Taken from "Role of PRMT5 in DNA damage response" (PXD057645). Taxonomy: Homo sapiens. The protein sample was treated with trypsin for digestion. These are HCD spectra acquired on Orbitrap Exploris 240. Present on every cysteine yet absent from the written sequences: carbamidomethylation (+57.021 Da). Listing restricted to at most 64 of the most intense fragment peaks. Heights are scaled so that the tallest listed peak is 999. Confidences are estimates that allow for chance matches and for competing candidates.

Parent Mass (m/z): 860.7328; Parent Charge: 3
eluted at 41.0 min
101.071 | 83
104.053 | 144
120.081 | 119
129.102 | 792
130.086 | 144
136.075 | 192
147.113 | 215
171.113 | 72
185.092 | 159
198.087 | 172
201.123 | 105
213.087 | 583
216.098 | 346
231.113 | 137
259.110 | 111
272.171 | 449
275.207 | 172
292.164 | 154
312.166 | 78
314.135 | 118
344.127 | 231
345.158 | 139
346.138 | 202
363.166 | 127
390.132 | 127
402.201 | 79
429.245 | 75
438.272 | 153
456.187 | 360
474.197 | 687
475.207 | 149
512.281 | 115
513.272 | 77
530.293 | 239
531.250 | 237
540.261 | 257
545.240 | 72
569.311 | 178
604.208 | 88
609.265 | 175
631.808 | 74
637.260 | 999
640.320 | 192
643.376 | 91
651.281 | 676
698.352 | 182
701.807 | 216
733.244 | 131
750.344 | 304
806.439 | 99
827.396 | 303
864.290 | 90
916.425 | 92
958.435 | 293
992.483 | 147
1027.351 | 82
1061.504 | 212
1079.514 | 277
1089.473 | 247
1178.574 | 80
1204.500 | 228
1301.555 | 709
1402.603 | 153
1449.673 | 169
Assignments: 147.113 (y1 +K), 275.207 (y2 +K), 438.272 (y3 +Y), 569.311 (y4 +M), 698.352 (y5 +E), 827.396 (y6 +E), 958.435 (y7 +M), 1089.473 (y8 +M), 545.240 (y8 2+), 1204.500 (y9 +D), 1301.555 (y10 +P), 651.281 (y10 2+), 1402.603 (y11 +T), 701.807 (y11 2+), 259.110 (b2 +[Gln->pyro-Glu]-QF), 346.138 (b3 +S), 474.197 (b4 +Q), 637.260 (b5 +Y), 750.344 (b6 +I), 992.483 (b8 +KN), 1079.514 (b9 +S), 540.261 (b9 2+), 1178.574 (b10 +V), 640.320 (b11 2+ +T), 129.102 (y1-H2O), 130.086 (y1-NH3), 456.187 (b4-H2O), 1061.504 (b9-H2O), 531.250 (b9-H2O 2+), 631.808 (b11-NH3 2+), 231.113 (a2), 609.265 (a5), 185.092 (internal PD-CO), 198.087 (internal SQ-H2O), 201.123 (internal VT), 213.087 (internal PD), 216.098 (internal SQ), 292.164 (internal YK), 314.135 (internal TPD), 344.127 (internal PDM), 363.166 (internal FSQ), 390.132 (internal MEE), 402.201 (internal NSVT), 429.245 (internal KNSV), 604.208 (internal PDMME), 101.071 (imm Q), 104.053 (imm M), 120.081 (imm F), 136.075 (imm Y)
Best candidate: [Gln->pyro-Glu]-QFSQYIKNSVTPDMMEEMYKK
Assignment confidence: confident
Could also be: none close
Mods: cyclisation to pyroglutamate on the N-terminus; Elemental formula: C114H174N26O36S3; Share of listed intensity explained: 85%; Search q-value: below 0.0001; Protein: Large ribosomal subunit protein uL18 (RPL5, P46777); Residues: 222-242; Precursor neutral mass: 2579.177 Da; Order taken from the database: Q1-F2, K7-N8